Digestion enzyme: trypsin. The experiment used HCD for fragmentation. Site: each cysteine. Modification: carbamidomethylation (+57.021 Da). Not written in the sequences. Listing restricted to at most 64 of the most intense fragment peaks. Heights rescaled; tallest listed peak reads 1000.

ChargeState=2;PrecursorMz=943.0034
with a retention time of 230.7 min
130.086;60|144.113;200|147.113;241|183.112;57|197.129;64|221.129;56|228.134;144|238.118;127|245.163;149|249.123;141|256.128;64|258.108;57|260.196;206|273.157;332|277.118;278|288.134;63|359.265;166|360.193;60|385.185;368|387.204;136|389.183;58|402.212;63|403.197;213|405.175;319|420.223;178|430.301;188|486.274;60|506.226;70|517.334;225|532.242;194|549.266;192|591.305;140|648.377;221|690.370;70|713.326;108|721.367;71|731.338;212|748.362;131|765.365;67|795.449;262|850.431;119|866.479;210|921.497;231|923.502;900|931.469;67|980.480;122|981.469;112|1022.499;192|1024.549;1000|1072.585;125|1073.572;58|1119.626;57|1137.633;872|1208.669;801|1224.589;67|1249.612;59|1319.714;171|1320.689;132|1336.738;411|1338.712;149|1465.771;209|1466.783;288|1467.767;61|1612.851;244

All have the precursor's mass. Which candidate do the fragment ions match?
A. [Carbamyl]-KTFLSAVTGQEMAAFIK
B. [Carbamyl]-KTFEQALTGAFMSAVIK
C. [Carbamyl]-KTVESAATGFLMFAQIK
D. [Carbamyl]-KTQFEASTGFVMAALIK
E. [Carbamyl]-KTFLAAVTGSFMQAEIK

Chosen: B ([Carbamyl]-KTFEQALTGAFMSAVIK). How many b and y ions does each candidate match? 6 for A, 19 for B, 4 for C, 7 for D and 6 for E.

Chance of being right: 0.99
Fragment matches: {"y10": 1024.549, "y9": 923.502, "y11": 1137.633, "y12": 1208.669, "y13": 1336.738, "b2": 273.157, "FEQ internal": 405.175, "y14 iso1": 1466.783, "FE internal": 277.118, "y7": 795.449, "y15": 1612.851, "y1": 147.113, "y5": 517.334, "y6": 648.377, "b3-NH3": 403.197, "b6-NH3": 731.338, "y8": 866.479, "y14": 1465.771, "y2": 260.196, "a1": 144.113, "b4-NH3": 532.242, "b4": 549.266, "y4": 430.301, "b3": 420.223, "y3": 359.265, "a2": 245.163, "TF internal": 249.123, "b6": 748.362, "TFEQ internal": 506.226, "b2-NH3": 256.128, "b3-H2O": 402.212, "y1-NH3": 130.086, "MSAV internal": 389.183, "EQ internal": 258.108, "y11-H2O": 1119.626, "TF-CO internal": 221.129}